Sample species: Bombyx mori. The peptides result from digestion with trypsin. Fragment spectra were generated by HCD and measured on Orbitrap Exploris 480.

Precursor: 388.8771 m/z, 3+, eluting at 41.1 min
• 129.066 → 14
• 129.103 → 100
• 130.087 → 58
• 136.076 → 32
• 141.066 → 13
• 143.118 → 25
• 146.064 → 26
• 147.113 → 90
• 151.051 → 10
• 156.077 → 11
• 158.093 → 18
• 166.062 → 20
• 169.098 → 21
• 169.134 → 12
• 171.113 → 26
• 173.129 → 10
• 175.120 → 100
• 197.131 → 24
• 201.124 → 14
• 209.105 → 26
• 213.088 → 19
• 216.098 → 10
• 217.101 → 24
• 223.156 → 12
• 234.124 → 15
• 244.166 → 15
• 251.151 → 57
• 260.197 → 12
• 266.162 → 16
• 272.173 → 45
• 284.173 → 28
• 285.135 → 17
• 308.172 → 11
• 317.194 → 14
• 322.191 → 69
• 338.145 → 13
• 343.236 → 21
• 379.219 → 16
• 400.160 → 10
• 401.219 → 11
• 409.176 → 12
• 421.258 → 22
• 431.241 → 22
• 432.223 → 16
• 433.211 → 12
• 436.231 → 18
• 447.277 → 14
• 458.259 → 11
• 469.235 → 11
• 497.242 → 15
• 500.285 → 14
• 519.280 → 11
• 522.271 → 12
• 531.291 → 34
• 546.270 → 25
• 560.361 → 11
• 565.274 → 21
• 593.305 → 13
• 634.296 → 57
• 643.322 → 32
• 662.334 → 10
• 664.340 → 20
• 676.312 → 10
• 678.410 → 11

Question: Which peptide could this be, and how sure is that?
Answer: LHAVTPDFHK
Certainty: 0.99

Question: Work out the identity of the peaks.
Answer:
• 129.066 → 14 none
• 129.103 → 100 y1-H2O
• 130.087 → 58 y1-NH3
• 136.076 → 32 none
• 141.066 → 13 none
• 143.118 → 25 none
• 146.064 → 26 none
• 147.113 → 90 y1
• 151.051 → 10 none
• 156.077 → 11 none
• 158.093 → 18 none
• 166.062 → 20 none
• 169.098 → 21 none
• 169.134 → 12 none
• 171.113 → 26 none
• 173.129 → 10 none
• 175.120 → 100 none
• 197.131 → 24 none
• 201.124 → 14 none
• 209.105 → 26 none
• 213.088 → 19 none
• 216.098 → 10 none
• 217.101 → 24 none
• 223.156 → 12 a2
• 234.124 → 15 none
• 244.166 → 15 none
• 251.151 → 57 b2
• 260.197 → 12 none
• 266.162 → 16 y2-H2O
• 272.173 → 45 none
• 284.173 → 28 y2
• 285.135 → 17 none
• 308.172 → 11 int. HAV
• 317.194 → 14 none
• 322.191 → 69 b3
• 338.145 → 13 none
• 343.236 → 21 none
• 379.219 → 16 none
• 400.160 → 10 int. DFH
• 401.219 → 11 none
• 409.176 → 12 none
• 421.258 → 22 b4
• 431.241 → 22 y3
• 432.223 → 16 b8-H2O 2+
• 433.211 → 12 none
• 436.231 → 18 none
• 447.277 → 14 none
• 458.259 → 11 none
• 469.235 → 11 none
• 497.242 → 15 none
• 500.285 → 14 none
• 519.280 → 11 none
• 522.271 → 12 none
• 531.291 → 34 none
• 546.270 → 25 y4
• 560.361 → 11 none
• 565.274 → 21 none
• 593.305 → 13 none
• 634.296 → 57 none
• 643.322 → 32 y5
• 662.334 → 10 none
• 664.340 → 20 none
• 676.312 → 10 none
• 678.410 → 11 none

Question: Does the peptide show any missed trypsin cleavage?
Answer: Missed cleavages: none.

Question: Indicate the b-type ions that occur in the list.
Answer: b2, b3 and b4.

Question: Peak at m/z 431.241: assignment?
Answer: That's y3 at m/z 431.241, in other words the last 3 residues (FHK), charge 1+.